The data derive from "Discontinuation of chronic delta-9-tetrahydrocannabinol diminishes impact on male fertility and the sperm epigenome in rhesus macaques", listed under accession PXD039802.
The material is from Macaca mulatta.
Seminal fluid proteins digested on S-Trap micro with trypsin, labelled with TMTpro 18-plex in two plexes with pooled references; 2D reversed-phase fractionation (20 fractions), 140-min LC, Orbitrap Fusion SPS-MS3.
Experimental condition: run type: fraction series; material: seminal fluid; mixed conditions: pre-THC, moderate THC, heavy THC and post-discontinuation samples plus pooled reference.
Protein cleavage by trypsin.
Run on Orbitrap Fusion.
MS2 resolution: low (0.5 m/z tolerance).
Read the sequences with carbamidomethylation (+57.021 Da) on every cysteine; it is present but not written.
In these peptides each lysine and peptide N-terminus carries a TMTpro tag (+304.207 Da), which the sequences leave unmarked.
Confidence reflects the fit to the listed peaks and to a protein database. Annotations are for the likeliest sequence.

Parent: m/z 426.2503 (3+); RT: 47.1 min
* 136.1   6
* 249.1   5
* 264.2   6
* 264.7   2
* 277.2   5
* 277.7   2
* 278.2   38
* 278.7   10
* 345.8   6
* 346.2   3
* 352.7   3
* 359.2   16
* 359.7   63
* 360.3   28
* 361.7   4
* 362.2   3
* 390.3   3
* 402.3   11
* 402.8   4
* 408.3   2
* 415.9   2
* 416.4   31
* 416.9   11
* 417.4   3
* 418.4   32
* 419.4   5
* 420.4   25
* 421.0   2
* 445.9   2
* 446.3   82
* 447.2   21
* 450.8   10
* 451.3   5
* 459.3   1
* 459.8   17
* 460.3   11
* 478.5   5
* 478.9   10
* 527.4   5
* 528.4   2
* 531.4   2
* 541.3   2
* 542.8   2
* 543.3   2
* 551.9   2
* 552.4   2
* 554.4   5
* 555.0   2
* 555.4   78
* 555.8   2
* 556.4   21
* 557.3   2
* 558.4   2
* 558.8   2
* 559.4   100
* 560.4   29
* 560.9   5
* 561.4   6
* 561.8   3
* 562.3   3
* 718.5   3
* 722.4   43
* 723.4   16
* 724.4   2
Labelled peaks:
559.4	y5
446.3	y4
555.4	b2
359.7	b3 2+
722.4	y6
278.2	b2 2+
418.4	b1
416.4	b4 2+
560.4	y5 13C
420.4	p-H2O 3+
447.2	y4 13C
459.8	b5 2+
359.2	y3
723.4	y6 13C
450.8	b5-H2O 2+
136.1	Y immonium
419.4	b1 13C
527.4	a2
361.7	y6 2+
718.5	b3
390.3	a1
Peptide: LHYLSPSR
Confidence in the match: 99%
Chemical formula: C52[13C]7H94N14[15N]2O15; Calculated mass: 1275.7260 Da; Intensity explained: 75%; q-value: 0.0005; Measured neutral mass: 1275.729 Da